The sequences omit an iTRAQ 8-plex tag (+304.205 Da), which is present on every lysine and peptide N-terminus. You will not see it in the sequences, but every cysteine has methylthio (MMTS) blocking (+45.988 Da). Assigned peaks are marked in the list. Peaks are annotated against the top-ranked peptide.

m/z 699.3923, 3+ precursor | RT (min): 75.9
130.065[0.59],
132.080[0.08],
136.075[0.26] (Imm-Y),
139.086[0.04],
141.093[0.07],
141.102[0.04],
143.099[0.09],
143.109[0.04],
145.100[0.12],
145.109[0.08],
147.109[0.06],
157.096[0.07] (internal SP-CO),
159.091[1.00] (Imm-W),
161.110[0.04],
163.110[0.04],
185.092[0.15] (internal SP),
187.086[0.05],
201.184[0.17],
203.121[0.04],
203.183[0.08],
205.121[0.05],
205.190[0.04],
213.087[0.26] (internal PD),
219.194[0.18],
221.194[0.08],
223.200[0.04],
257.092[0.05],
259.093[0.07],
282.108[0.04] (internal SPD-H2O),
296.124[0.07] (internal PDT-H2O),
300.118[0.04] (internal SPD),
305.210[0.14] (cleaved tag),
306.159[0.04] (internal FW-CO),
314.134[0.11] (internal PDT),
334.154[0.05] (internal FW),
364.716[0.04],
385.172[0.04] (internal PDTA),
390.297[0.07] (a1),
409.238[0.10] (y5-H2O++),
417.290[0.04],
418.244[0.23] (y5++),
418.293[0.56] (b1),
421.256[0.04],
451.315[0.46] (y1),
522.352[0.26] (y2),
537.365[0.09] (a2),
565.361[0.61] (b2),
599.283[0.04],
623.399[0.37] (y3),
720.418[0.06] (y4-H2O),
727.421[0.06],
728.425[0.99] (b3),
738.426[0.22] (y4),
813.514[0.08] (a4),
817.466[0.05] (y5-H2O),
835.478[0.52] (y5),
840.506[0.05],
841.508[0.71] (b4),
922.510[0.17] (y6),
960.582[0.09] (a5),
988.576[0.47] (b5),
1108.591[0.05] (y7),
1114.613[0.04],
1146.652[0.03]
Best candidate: IFYIFWSPDTAK (confident, 99%)
Theoretical neutral mass: 2095.1604 Da; Mass error: -2.5 ppm; Intensity explained: 77%; Bonds covered: 11 of 11; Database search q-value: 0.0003; Observed mass: 2095.155 Da; Order not fixed by the main ion series: none

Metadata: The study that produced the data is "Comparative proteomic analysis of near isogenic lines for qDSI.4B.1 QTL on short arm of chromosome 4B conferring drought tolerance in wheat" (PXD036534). Organism(s): Triticum aestivum. Experimental condition: strain: near-isogenic line pair qDSI.4B.1-8; material: flag leaf; time: 7 days after anthesis; fraction: 8. Protein digestion was performed with trypsin. Tandem mass spectra were obtained on Q Exactive HF.